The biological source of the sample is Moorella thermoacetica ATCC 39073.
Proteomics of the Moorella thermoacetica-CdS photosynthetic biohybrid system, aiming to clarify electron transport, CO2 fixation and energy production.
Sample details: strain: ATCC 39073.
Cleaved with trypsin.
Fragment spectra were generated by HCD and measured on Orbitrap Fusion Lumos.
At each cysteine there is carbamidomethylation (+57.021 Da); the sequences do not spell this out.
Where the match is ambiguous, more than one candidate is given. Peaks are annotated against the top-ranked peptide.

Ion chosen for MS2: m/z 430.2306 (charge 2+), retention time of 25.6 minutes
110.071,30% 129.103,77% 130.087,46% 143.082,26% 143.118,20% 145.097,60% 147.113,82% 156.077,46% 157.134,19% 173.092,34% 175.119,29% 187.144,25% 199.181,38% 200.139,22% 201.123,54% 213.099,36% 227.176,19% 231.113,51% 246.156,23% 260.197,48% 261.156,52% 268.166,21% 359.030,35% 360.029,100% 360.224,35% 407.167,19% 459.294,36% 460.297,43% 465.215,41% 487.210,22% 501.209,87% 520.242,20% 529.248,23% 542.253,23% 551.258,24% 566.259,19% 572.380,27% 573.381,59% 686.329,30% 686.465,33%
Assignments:
129.103,y1-18
130.087,y1-17
147.113,y1
201.123,a2
First choice: DLEAINGK, 60%
Precursor neutral mass: 858.447 Da